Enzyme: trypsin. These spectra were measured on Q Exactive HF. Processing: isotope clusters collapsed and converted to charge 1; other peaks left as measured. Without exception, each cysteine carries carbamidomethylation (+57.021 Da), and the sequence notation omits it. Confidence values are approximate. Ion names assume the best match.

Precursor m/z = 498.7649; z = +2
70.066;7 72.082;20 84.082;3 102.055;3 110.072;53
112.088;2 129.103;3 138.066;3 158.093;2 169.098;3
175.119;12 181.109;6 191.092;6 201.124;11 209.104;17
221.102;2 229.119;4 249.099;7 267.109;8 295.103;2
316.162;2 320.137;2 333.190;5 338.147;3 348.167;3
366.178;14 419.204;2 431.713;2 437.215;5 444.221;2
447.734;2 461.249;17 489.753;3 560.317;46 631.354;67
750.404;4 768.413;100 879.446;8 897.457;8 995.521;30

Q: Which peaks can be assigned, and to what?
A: 175.119 y1, 333.190 y3, 461.249 y4, 560.317 y5, 631.354 y6, 768.413 y7, 897.457 y8, 229.119 b2, 366.178 b3, 437.215 b4, 158.093 y1-NH3, 316.162 y3-NH3, 444.221 y4-NH3, 750.404 y7-H2O, 879.446 y8-H2O, 348.167 b3-H2O, 419.204 b4-H2O, 201.124 a2, 181.109 HA-CO internal, 209.104 HA internal, 249.099 EH-H2O internal, 267.109 EH internal, 320.137 EHA-H2O internal, 338.147 EHA internal, 72.082 V immonium, 102.055 E immonium, 110.072 H immonium, 112.088 R-NH3 immonium

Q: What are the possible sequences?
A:
1) VEHAVQSAR (confidence 99%)

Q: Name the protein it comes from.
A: Transcriptional regulator (SRIMR7_19790, A0ABY3Z3Q5), residues 107 to 115.

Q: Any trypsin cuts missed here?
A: No, none.